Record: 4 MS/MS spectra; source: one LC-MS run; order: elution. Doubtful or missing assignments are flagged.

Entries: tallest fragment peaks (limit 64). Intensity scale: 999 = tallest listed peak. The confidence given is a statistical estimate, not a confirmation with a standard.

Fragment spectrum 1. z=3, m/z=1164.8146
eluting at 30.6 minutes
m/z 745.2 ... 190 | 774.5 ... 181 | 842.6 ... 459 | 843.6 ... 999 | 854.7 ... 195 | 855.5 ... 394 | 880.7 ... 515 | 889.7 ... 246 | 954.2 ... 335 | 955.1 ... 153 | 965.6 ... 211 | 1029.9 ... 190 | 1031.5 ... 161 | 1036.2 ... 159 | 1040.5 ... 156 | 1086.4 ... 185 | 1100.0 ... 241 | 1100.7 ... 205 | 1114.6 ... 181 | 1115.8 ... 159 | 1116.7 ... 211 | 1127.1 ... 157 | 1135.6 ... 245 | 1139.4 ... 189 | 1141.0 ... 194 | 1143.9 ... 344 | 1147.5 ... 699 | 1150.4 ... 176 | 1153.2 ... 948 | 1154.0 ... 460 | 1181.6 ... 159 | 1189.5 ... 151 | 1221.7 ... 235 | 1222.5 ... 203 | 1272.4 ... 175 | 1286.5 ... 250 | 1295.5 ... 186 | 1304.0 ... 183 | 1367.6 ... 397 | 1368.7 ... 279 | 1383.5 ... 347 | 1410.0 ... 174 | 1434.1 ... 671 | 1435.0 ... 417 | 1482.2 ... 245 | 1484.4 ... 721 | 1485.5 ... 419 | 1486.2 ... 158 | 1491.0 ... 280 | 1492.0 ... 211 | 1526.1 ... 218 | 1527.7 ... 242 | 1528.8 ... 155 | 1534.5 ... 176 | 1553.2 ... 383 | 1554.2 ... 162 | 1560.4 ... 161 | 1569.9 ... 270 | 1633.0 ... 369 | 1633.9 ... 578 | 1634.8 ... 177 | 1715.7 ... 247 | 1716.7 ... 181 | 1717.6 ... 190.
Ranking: {"(ac)-VSC(cam)HTTC(cam)YRPTC(cam)VISTC(cam)PRPLC(cam)C(cam)ASSC(cam)C(cam)": "35%", "none of these": "65%"}
Identified fragments:
m/z 745.2 ... 190 <n/a> | 774.5 ... 181 <n/a> | 842.6 ... 459 <n/a> | 843.6 ... 999 <n/a> | 854.7 ... 195 <n/a> | 855.5 ... 394 <n/a> | 880.7 ... 515 <n/a> | 889.7 ... 246 <b14++> | 954.2 ... 335 <n/a> | 955.1 ... 153 <n/a> | 965.6 ... 211 <n/a> | 1029.9 ... 190 <n/a> | 1031.5 ... 161 <n/a> | 1036.2 ... 159 <n/a> | 1040.5 ... 156 <n/a> | 1086.4 ... 185 <n/a> | 1100.0 ... 241 <n/a> | 1100.7 ... 205 <n/a> | 1114.6 ... 181 <y9> | 1115.8 ... 159 <y9 M+1> | 1116.7 ... 211 <n/a> | 1127.1 ... 157 <n/a> | 1135.6 ... 245 <n/a> | 1139.4 ... 189 <n/a> | 1141.0 ... 194 <n/a> | 1143.9 ... 344 <y19++> | 1147.5 ... 699 <n/a> | 1150.4 ... 176 <n/a> | 1153.2 ... 948 <n/a> | 1154.0 ... 460 <n/a> | 1181.6 ... 159 <n/a> | 1189.5 ... 151 <b9-H2O> | 1221.7 ... 235 <y20++> | 1222.5 ... 203 <n/a> | 1272.4 ... 175 <n/a> | 1286.5 ... 250 <n/a> | 1295.5 ... 186 <b21++> | 1304.0 ... 183 <n/a> | 1367.6 ... 397 <y11> | 1368.7 ... 279 <y11 M+1> | 1383.5 ... 347 <y22++> | 1410.0 ... 174 <n/a> | 1434.1 ... 671 <y23++> | 1435.0 ... 417 <n/a> | 1482.2 ... 245 <n/a> | 1484.4 ... 721 <y24++> | 1485.5 ... 419 <n/a> | 1486.2 ... 158 <n/a> | 1491.0 ... 280 <b24++> | 1492.0 ... 211 <n/a> | 1526.1 ... 218 <n/a> | 1527.7 ... 242 <y12> | 1528.8 ... 155 <y12 M+1> | 1534.5 ... 176 <b25++> | 1553.2 ... 383 <n/a> | 1554.2 ... 162 <n/a> | 1560.4 ... 161 <n/a> | 1569.9 ... 270 <n/a> | 1633.0 ... 369 <y26++> | 1633.9 ... 578 <n/a> | 1634.8 ... 177 <n/a> | 1715.7 ... 247 <y14> | 1716.7 ... 181 <y14 M+1> | 1717.6 ... 190 <n/a>.

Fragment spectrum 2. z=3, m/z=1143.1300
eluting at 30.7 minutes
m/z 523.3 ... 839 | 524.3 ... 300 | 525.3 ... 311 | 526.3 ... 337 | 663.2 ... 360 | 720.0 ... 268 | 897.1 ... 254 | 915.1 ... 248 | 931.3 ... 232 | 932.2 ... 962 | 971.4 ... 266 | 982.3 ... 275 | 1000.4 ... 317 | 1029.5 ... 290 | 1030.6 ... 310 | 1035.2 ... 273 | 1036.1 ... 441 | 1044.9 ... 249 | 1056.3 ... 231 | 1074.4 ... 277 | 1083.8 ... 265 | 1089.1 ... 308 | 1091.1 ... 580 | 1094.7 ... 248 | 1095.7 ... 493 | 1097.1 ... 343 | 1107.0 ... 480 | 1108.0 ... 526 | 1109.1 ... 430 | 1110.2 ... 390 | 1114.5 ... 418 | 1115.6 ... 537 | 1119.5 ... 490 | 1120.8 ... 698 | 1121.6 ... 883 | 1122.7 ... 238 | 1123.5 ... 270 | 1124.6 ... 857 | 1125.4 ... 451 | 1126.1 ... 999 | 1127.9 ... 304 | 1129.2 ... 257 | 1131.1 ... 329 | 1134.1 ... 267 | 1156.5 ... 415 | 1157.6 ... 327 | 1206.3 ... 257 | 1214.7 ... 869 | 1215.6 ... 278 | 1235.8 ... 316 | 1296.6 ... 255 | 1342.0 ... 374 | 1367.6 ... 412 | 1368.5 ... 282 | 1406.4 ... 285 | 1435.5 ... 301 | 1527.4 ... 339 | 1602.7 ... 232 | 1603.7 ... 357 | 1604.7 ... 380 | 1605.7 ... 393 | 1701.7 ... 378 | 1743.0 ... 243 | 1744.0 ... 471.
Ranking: {"VSC(cam)HTTC(triox)YRPTC(cam)VISSC(cam)PRPLC(cam)C(cam)ASSC(cam)C(cam)": "35%", "none of these": "65%"}
Identified fragments:
m/z 523.3 ... 839 <n/a> | 524.3 ... 300 <n/a> | 525.3 ... 311 <n/a> | 526.3 ... 337 <n/a> | 663.2 ... 360 <n/a> | 720.0 ... 268 <n/a> | 897.1 ... 254 <n/a> | 915.1 ... 248 <y22+++> | 931.3 ... 232 <n/a> | 932.2 ... 962 <n/a> | 971.4 ... 266 <n/a> | 982.3 ... 275 <b8-H2O or y24+++> | 1000.4 ... 317 <b8> | 1029.5 ... 290 <n/a> | 1030.6 ... 310 <b26+++ or b17++> | 1035.2 ... 273 <n/a> | 1036.1 ... 441 <n/a> | 1044.9 ... 249 <n/a> | 1056.3 ... 231 <n/a> | 1074.4 ... 277 <n/a> | 1083.8 ... 265 <b27+++> | 1089.1 ... 308 <n/a> | 1091.1 ... 580 <n/a> | 1094.7 ... 248 <n/a> | 1095.7 ... 493 <n/a> | 1097.1 ... 343 <n/a> | 1107.0 ... 480 <n/a> | 1108.0 ... 526 <n/a> | 1109.1 ... 430 <n/a> | 1110.2 ... 390 <n/a> | 1114.5 ... 418 <y9> | 1115.6 ... 537 <n/a> | 1119.5 ... 490 <n/a> | 1120.8 ... 698 <n/a> | 1121.6 ... 883 <n/a> | 1122.7 ... 238 <n/a> | 1123.5 ... 270 <n/a> | 1124.6 ... 857 <n/a> | 1125.4 ... 451 <n/a> | 1126.1 ... 999 <n/a> | 1127.9 ... 304 <n/a> | 1129.2 ... 257 <n/a> | 1131.1 ... 329 <n/a> | 1134.1 ... 267 <n/a> | 1156.5 ... 415 <b9> | 1157.6 ... 327 <n/a> | 1206.3 ... 257 <b20++> | 1214.7 ... 869 <y20++> | 1215.6 ... 278 <n/a> | 1235.8 ... 316 <n/a> | 1296.6 ... 255 <n/a> | 1342.0 ... 374 <n/a> | 1367.6 ... 412 <y11> | 1368.5 ... 282 <y11 M+1> | 1406.4 ... 285 <n/a> | 1435.5 ... 301 <n/a> | 1527.4 ... 339 <y12> | 1602.7 ... 232 <n/a> | 1603.7 ... 357 <n/a> | 1604.7 ... 380 <n/a> | 1605.7 ... 393 <n/a> | 1701.7 ... 378 <y14> | 1743.0 ... 243 <n/a> | 1744.0 ... 471 <n/a>.

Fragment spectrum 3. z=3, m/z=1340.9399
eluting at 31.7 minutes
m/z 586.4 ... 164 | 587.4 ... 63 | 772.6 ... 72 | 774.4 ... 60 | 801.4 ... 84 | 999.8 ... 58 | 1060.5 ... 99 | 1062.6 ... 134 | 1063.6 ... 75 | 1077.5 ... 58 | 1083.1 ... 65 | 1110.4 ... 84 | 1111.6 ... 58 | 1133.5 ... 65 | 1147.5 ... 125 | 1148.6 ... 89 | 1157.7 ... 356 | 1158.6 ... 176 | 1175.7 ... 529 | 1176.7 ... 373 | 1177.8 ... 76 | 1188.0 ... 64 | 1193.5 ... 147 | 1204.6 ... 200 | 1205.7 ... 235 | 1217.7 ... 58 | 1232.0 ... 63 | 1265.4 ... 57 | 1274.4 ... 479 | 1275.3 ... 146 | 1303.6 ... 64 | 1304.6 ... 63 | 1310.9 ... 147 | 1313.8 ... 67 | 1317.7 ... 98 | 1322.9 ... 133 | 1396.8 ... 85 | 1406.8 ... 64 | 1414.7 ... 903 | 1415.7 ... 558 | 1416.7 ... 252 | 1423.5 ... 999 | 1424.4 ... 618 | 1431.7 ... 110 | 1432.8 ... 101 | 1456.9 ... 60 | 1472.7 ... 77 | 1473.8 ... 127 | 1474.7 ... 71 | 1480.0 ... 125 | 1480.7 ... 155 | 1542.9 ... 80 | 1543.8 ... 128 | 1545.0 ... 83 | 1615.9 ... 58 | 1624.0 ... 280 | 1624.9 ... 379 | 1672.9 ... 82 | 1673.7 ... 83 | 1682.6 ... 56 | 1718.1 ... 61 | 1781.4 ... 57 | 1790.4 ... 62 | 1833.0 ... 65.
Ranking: {"SLLESEDC(cam)KLPSNPC(cam)ATTNAC(cam)EKPIGSC(cam)VTNPC(cam)GPR with an M+1 precursor": "85%", "none of these": "15%"}
Identified fragments:
m/z 586.4 ... 164 <y5> | 587.4 ... 63 <y5 M+1> | 772.6 ... 72 <n/a> | 774.4 ... 60 <b7> | 801.4 ... 84 <y7> | 999.8 ... 58 <n/a> | 1060.5 ... 99 <y9> | 1062.6 ... 134 <b9> | 1063.6 ... 75 <b9 M+1> | 1077.5 ... 58 <n/a> | 1083.1 ... 65 <y29+++> | 1110.4 ... 84 <y20++> | 1111.6 ... 58 <n/a> | 1133.5 ... 65 <n/a> | 1147.5 ... 125 <y10> | 1148.6 ... 89 <y10 M+1> | 1157.7 ... 356 <b10-H2O> | 1158.6 ... 176 <n/a> | 1175.7 ... 529 <b10> | 1176.7 ... 373 <b10 M+1> | 1177.8 ... 76 <n/a> | 1188.0 ... 64 <n/a> | 1193.5 ... 147 <y32+++> | 1204.6 ... 200 <y11> | 1205.7 ... 235 <n/a> | 1217.7 ... 58 <n/a> | 1232.0 ... 63 <n/a> | 1265.4 ... 57 <n/a> | 1274.4 ... 479 <y23++> | 1275.3 ... 146 <n/a> | 1303.6 ... 64 <b23++> | 1304.6 ... 63 <n/a> | 1310.9 ... 147 <n/a> | 1313.8 ... 67 <n/a> | 1317.7 ... 98 <y12> | 1322.9 ... 133 <n/a> | 1396.8 ... 85 <y13-H2O> | 1406.8 ... 64 <n/a> | 1414.7 ... 903 <y13> | 1415.7 ... 558 <y13 M+1> | 1416.7 ... 252 <n/a> | 1423.5 ... 999 <y26++> | 1424.4 ... 618 <n/a> | 1431.7 ... 110 <n/a> | 1432.8 ... 101 <n/a> | 1456.9 ... 60 <n/a> | 1472.7 ... 77 <n/a> | 1473.8 ... 127 <b13> | 1474.7 ... 71 <b13 M+1> | 1480.0 ... 125 <y27++> | 1480.7 ... 155 <b27++> | 1542.9 ... 80 <y14> | 1543.8 ... 128 <y28++> | 1545.0 ... 83 <n/a> | 1615.9 ... 58 <n/a> | 1624.0 ... 280 <y29++> | 1624.9 ... 379 <n/a> | 1672.9 ... 82 <n/a> | 1673.7 ... 83 <n/a> | 1682.6 ... 56 <n/a> | 1718.1 ... 61 <b31++> | 1781.4 ... 57 <n/a> | 1790.4 ... 62 <n/a> | 1833.0 ... 65 <n/a>.

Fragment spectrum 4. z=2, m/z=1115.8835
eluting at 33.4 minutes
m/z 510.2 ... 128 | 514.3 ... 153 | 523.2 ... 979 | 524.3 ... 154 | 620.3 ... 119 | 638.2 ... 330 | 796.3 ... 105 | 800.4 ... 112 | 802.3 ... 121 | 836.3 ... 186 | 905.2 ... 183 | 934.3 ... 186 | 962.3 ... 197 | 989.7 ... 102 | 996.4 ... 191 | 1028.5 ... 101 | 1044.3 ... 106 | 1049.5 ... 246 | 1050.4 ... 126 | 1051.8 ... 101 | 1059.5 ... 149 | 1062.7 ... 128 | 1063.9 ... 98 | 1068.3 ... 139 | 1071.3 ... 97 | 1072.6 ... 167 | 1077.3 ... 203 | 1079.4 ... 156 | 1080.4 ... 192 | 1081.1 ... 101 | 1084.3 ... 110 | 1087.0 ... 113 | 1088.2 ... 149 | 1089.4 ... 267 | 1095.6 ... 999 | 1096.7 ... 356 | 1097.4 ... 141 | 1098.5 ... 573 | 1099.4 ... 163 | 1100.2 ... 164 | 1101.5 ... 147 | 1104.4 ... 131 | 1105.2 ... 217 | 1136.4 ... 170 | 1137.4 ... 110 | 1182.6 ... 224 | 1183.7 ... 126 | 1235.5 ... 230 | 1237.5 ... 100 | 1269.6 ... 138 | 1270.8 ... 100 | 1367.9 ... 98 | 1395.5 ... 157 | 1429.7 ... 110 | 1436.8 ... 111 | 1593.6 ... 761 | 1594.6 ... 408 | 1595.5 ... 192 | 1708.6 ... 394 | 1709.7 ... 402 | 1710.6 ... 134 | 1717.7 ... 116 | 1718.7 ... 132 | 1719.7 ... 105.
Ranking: {"TTC(cam)FQPTC(cam)VSSC(cam)C(triox)QPSC(cam)C(cam)": "90%"}
Identified fragments:
m/z 510.2 ... 128 <b4> | 514.3 ... 153 <n/a> | 523.2 ... 979 <y4> | 524.3 ... 154 <y4 M+1> | 620.3 ... 119 <b5-H2O> | 638.2 ... 330 <b5> | 796.3 ... 105 <n/a> | 800.4 ... 112 <n/a> | 802.3 ... 121 <y6> | 836.3 ... 186 <b7> | 905.2 ... 183 <n/a> | 934.3 ... 186 <n/a> | 962.3 ... 197 <y7> | 989.7 ... 102 <n/a> | 996.4 ... 191 <b8> | 1028.5 ... 101 <n/a> | 1044.3 ... 106 <n/a> | 1049.5 ... 246 <y8> | 1050.4 ... 126 <y8 M+1> | 1051.8 ... 101 <n/a> | 1059.5 ... 149 <n/a> | 1062.7 ... 128 <n/a> | 1063.9 ... 98 <n/a> | 1068.3 ... 139 <n/a> | 1071.3 ... 97 <n/a> | 1072.6 ... 167 <n/a> | 1077.3 ... 203 <n/a> | 1079.4 ... 156 <n/a> | 1080.4 ... 192 <n/a> | 1081.1 ... 101 <n/a> | 1084.3 ... 110 <n/a> | 1087.0 ... 113 <n/a> | 1088.2 ... 149 <n/a> | 1089.4 ... 267 <n/a> | 1095.6 ... 999 <b9> | 1096.7 ... 356 <b9 M+1> | 1097.4 ... 141 <n/a> | 1098.5 ... 573 <n/a> | 1099.4 ... 163 <n/a> | 1100.2 ... 164 <n/a> | 1101.5 ... 147 <n/a> | 1104.4 ... 131 <n/a> | 1105.2 ... 217 <n/a> | 1136.4 ... 170 <y9> | 1137.4 ... 110 <y9 M+1> | 1182.6 ... 224 <b10> | 1183.7 ... 126 <b10 M+1> | 1235.5 ... 230 <y10> | 1237.5 ... 100 <n/a> | 1269.6 ... 138 <b11> | 1270.8 ... 100 <b11 M+1> | 1367.9 ... 98 <n/a> | 1395.5 ... 157 <y11> | 1429.7 ... 110 <b12> | 1436.8 ... 111 <n/a> | 1593.6 ... 761 <y13> | 1594.6 ... 408 <y13 M+1> | 1595.5 ... 192 <n/a> | 1708.6 ... 394 <b14> | 1709.7 ... 402 <b14 M+1> | 1710.6 ... 134 <n/a> | 1717.7 ... 116 <n/a> | 1718.7 ... 132 <n/a> | 1719.7 ... 105 <n/a>.

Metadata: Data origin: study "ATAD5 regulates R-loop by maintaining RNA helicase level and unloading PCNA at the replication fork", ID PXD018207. The sample was sourced from Homo sapiens. Recorded for this sample: strain: HEK293T; material: nuclear extract; extract: Strep-Tactin pull-down. The digestion used trypsin. Fragmentation by CID; spectra measured on Orbitrap Fusion Lumos. Expect fragment mass errors of up to 0.5 m/z.